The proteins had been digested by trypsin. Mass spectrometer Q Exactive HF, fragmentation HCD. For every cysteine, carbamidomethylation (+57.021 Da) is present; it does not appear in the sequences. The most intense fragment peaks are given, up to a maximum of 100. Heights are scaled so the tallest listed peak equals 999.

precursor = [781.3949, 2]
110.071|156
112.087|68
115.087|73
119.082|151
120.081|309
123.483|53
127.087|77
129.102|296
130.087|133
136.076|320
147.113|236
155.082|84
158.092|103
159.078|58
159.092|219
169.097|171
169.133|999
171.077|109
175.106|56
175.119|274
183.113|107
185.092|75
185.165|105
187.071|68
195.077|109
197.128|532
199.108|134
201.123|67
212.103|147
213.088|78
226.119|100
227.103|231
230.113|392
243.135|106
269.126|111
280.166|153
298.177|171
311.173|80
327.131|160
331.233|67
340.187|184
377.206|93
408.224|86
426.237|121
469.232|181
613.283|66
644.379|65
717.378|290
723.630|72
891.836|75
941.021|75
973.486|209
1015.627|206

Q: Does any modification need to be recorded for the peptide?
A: No, none to report.

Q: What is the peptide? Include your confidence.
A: PVTQYPELEQTEK
Est. probability: 99%

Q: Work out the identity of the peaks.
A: 129.102 y1-18, 130.087 y1-17, 136.076 imm. Y, 147.113 y1, 169.133 a2, 197.128 b2, 280.166 b3-18, 298.177 b3, 340.187 int PEL, 377.206 y3, 408.224 b4-18, 426.237 b4, 469.232 int PELE, 973.486 y8

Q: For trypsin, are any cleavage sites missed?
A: No site was missed.

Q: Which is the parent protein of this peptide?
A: Dynein gamma chain, flagellar outer arm (ODA2, Q39575), residues 1234 to 1246.